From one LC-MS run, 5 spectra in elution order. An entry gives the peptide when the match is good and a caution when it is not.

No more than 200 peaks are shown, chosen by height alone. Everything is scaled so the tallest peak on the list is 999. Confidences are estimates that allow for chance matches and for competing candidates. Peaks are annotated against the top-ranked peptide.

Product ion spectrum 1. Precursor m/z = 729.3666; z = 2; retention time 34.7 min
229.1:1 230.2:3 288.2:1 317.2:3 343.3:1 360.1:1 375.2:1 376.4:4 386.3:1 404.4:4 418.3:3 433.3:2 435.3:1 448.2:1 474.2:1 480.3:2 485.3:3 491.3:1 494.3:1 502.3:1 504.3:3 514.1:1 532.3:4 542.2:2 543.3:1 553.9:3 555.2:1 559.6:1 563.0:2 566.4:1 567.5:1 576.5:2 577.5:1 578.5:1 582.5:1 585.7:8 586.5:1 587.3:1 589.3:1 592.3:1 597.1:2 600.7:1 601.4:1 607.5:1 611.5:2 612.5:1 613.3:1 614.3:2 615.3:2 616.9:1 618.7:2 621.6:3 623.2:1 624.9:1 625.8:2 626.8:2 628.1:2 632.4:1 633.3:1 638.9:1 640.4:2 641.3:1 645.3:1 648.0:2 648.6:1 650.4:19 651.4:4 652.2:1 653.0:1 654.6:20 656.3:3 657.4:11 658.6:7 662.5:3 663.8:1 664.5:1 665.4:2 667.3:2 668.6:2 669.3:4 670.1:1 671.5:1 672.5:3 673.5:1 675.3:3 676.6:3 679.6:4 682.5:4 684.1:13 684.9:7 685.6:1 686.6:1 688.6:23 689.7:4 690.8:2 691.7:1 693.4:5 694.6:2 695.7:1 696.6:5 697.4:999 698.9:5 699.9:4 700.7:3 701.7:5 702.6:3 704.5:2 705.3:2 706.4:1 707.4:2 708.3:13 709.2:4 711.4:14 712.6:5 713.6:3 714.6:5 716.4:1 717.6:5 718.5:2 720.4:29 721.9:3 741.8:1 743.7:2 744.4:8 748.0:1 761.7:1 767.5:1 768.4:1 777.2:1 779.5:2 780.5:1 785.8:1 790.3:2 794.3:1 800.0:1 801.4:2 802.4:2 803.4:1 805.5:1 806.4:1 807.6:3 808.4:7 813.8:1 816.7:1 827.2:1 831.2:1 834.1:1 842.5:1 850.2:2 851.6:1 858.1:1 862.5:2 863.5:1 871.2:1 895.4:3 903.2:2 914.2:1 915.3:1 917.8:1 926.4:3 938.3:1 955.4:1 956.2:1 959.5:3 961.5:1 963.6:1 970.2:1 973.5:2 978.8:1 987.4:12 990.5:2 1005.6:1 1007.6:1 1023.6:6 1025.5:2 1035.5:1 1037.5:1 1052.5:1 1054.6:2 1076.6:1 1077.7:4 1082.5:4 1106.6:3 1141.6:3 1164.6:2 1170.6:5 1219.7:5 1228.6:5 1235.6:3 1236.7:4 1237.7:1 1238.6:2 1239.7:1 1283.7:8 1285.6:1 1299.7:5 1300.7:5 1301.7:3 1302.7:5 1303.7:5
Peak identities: 720.4 = precursor-H2O²⁺
Candidate: [TMT6plex]-SSQM[Oxidation]ESQFLR
Posterior probability: 60%

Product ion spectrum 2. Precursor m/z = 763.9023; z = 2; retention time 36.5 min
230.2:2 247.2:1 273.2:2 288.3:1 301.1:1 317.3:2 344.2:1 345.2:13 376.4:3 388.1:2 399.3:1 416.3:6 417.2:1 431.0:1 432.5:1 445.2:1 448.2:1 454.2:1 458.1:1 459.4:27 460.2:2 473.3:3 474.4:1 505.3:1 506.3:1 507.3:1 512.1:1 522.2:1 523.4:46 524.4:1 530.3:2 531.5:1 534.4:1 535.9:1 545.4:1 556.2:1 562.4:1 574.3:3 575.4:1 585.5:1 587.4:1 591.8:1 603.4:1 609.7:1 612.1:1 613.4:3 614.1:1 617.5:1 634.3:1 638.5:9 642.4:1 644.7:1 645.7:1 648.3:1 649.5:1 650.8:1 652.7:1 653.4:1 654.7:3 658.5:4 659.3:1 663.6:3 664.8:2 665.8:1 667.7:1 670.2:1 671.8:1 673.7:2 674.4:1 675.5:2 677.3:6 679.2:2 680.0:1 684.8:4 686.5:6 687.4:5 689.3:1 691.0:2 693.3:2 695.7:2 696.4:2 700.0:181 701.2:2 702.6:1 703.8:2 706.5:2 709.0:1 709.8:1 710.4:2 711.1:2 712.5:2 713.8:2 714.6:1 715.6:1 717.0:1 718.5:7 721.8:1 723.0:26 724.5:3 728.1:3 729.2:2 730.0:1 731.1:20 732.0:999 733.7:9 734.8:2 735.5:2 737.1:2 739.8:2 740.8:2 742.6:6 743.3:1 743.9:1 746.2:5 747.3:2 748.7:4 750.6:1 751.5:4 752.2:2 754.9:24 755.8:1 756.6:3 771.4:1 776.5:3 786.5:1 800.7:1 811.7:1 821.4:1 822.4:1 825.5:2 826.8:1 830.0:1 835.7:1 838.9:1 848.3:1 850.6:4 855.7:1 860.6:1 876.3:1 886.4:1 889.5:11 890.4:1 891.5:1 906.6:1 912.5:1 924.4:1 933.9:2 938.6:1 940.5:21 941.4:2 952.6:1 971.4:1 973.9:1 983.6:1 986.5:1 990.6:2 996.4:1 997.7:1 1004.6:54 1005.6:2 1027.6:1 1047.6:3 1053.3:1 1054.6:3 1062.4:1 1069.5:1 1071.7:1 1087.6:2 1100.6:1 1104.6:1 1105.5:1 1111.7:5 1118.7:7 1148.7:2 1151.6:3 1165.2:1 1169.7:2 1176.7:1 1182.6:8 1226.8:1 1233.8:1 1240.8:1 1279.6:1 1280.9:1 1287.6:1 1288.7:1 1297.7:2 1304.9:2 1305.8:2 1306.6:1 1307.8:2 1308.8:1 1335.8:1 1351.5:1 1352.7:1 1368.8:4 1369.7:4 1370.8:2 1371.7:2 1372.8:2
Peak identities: 523.4 = y2 +M[Oxidation]K[TMT6plex], 1004.6 = b8, 754.9 = precursor-H2O²⁺, 524.4 = y2 M+1, 1005.6 = b8 M+1
Candidate: [TMT6plex]-DAGGM[Oxidation]VIDM[Oxidation]K[TMT6plex]
Posterior probability: 90%
Theoretical neutral mass: 1525.7886 Da
Precursor error: +0.9 ppm

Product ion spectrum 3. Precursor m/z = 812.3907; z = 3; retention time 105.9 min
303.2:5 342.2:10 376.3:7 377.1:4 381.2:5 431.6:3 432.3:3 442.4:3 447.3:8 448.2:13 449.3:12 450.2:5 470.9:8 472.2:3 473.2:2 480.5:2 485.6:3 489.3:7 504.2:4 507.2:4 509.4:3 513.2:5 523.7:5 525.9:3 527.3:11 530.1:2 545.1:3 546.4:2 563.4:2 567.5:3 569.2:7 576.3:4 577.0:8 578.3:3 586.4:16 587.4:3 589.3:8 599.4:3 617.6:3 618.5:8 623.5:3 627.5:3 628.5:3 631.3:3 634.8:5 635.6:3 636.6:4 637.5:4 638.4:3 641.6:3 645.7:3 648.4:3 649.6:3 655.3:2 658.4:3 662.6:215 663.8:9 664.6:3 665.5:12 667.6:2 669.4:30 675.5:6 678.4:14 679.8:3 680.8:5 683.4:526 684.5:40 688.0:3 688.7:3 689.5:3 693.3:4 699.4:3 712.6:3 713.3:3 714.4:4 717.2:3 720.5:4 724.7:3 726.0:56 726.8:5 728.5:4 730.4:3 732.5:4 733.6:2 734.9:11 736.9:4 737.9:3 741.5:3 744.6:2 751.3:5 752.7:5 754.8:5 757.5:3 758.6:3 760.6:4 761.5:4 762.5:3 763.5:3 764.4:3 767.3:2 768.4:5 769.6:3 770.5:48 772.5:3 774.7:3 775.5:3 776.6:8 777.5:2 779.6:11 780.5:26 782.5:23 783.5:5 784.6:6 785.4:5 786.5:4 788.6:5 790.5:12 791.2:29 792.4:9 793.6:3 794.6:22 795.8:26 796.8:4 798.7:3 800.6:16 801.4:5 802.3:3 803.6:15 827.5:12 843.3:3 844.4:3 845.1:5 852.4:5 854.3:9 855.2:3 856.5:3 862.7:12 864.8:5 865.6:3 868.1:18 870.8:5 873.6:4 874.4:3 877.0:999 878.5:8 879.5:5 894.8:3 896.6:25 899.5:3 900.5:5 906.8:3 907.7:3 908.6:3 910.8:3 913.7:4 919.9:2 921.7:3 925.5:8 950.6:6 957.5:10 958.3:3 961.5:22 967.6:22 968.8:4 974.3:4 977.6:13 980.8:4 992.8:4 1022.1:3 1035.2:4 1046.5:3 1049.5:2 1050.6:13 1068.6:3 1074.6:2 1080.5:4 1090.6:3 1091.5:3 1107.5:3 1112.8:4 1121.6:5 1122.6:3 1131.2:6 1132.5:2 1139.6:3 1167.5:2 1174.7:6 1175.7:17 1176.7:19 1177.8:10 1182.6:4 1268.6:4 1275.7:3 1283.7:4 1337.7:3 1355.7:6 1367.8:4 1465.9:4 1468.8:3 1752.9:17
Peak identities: 683.4 = y6, 782.5 = y7 +V, 896.6 = y8 +N, 967.6 = y9 +A, 961.5 = b7, 770.5 = b12²⁺, 877.0 = b14²⁺ +NV, 669.4 = b10-H2O²⁺, 726.0 = b11-H2O²⁺, 684.5 = y6 M+1, 783.5 = y7 M+1
Candidate: [TMT6plex]-EMSADVVC[Carbamidomethyl]M[Oxidation]SLANVPPGEQR
Posterior probability: 50%
Close rivals: [TMT6plex]-EM[Oxidation]SADVVC[Carbamidomethyl]MSLANVPPGEQR (confidence 40%)
These differ only in where the modification sits.

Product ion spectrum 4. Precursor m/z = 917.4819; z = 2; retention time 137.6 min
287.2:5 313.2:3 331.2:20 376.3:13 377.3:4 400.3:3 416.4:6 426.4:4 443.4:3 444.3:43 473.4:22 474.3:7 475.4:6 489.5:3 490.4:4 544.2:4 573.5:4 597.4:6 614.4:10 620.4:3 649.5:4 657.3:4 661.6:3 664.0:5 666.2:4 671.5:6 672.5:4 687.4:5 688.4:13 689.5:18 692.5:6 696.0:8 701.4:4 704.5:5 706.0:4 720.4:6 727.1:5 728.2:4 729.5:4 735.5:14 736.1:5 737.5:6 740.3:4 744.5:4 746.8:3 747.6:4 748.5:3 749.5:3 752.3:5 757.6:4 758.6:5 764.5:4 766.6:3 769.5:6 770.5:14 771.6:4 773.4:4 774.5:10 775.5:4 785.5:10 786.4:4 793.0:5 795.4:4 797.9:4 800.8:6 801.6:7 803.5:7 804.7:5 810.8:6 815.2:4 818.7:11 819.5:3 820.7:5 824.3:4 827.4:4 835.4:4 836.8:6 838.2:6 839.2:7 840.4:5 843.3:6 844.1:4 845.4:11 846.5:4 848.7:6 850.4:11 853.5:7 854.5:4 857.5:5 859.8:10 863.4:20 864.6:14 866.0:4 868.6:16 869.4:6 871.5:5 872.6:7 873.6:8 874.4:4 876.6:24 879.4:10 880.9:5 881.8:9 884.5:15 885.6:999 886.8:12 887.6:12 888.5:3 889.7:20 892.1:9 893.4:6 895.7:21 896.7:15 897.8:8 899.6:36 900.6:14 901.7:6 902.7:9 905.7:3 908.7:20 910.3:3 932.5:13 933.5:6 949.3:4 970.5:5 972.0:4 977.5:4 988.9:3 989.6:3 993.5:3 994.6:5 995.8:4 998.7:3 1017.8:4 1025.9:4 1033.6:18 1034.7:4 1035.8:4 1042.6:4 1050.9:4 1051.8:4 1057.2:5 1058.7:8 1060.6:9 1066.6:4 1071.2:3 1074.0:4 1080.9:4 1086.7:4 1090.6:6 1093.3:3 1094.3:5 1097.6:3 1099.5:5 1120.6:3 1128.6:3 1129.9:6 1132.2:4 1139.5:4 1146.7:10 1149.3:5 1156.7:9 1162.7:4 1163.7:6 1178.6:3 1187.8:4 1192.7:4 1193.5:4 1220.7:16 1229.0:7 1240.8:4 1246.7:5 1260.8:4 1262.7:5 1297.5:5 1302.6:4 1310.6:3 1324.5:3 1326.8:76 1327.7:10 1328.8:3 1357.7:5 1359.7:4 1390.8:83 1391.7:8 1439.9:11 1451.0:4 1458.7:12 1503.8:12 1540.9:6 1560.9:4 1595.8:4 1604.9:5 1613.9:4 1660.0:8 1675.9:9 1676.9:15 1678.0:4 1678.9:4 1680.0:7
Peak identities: 1390.8 = y12, 331.2 = b1 +[TMT6plex]-T, 444.3 = b2 +L, 885.6 = b6-NH3, 908.7 = precursor-H2O²⁺, 1391.7 = y12 M+1
Candidate: [TMT6plex]-TLPM[Oxidation]LTSAC[Carbamidomethyl]PGWVR
Posterior probability: 90%
Theoretical neutral mass: 1832.9480 Da
Precursor error: +0.7 ppm

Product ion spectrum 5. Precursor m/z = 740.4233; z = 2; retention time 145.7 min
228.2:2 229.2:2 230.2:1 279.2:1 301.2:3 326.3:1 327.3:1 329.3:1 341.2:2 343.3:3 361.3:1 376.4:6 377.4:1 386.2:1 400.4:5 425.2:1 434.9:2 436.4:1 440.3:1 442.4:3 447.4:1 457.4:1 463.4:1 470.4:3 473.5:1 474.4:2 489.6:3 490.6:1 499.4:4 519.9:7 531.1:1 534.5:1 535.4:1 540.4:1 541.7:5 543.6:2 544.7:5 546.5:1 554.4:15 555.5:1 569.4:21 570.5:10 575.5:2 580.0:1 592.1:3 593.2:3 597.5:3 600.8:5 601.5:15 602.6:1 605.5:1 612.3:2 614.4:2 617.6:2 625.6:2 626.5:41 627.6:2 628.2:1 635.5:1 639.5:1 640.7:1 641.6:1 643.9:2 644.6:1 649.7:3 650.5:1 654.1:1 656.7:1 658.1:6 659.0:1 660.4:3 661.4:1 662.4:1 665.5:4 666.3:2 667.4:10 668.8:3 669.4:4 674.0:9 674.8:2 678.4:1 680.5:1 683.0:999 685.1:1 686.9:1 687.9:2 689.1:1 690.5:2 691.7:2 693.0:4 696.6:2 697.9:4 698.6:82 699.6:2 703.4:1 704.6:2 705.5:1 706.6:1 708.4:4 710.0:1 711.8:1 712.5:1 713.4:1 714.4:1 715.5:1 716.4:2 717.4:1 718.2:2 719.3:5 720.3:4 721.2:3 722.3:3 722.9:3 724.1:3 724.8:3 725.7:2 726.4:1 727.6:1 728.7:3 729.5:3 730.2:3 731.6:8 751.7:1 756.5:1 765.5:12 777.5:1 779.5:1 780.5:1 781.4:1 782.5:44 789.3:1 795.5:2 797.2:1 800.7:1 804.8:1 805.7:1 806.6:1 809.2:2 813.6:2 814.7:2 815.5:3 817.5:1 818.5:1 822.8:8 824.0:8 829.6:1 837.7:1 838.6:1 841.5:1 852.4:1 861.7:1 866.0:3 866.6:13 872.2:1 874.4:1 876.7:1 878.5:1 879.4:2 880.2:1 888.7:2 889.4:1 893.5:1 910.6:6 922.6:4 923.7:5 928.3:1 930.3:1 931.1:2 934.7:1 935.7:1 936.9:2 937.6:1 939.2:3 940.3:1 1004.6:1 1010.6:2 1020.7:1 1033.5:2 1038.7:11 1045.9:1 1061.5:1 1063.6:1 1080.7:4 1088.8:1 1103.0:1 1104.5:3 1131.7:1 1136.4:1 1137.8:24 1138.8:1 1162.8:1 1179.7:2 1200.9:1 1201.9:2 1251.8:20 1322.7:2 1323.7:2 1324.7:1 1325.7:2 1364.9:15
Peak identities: 782.5 = y8, 698.6 = b5, 1137.8 = b10, 569.4 = b10²⁺, 626.5 = b11²⁺ +N, 699.6 = b5 M+1, 1138.8 = b10 M+1
Candidate: [TMT6plex]-AVGLQPAGDVNLP
Posterior probability: 90%
Theoretical neutral mass: 1478.8296 Da
Precursor error: +1.7 ppm

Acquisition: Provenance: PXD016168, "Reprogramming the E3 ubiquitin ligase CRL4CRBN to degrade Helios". The sample was prepared from Homo sapiens. Sample details: run type: fraction series; strain: Jurkat; material: cells; health: T-cell acute lymphoblastic leukemia cell line; time: 4 hours; tmt channels: vehicle (DMSO) x3, ALV1 1 µM, ALV2 1 µM; fraction: 16. Digested with trypsin. The peptide ions were fragmented by CID; the mass spectrometer was Orbitrap Fusion Lumos. Expect fragment mass errors of up to 0.5 m/z.